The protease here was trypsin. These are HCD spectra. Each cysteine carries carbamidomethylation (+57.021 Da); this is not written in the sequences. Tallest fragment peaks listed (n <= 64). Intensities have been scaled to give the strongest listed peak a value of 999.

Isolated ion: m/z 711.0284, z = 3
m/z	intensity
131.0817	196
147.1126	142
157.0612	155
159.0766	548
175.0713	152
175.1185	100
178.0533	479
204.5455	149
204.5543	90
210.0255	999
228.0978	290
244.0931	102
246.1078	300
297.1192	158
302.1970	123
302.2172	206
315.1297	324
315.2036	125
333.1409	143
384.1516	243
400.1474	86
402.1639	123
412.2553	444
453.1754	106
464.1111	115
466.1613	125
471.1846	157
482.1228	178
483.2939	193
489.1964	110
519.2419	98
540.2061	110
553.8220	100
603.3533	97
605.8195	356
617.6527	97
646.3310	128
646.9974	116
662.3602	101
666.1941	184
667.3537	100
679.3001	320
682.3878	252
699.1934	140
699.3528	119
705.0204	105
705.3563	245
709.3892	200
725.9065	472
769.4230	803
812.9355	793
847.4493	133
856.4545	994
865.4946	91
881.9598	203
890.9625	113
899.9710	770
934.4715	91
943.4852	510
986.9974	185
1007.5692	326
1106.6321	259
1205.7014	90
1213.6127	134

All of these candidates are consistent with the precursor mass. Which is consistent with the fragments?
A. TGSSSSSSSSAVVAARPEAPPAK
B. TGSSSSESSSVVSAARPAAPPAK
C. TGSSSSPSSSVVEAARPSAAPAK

A, peptide TGSSSSSSSSAVVAARPEAPPAK.

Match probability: 99%
Assigned peaks: 131.0817 a2 | 147.1126 y1 | 157.0612 internal-SS-H2O | 159.0766 b2 | 175.0713 internal-SS | 228.0978 b3-H2O | 246.1078 b3 | 315.1297 b4-H2O | 315.2036 y3 | 333.1409 b4 | 402.1639 b5-H2O | 412.2553 y4 | 483.2939 y5 | 489.1964 b6-H2O | 553.8220 y11++ | 603.3533 y12++ | 682.3878 y14++ | 705.0204 p-H2O+++ | 705.3563 p-NH3+++ | 709.3892 y7 | 725.9065 y15++ | 769.4230 y16++ | 812.9355 y17++ | 847.4493 y18-H2O++ | 856.4545 y18++ | 865.4946 y8 | 890.9625 y19-H2O++ | 899.9710 y19++ | 934.4715 y20-H2O++ | 943.4852 y20++ | 986.9974 y21++ | 1007.5692 y10 | 1106.6321 y11 | 1205.7014 y12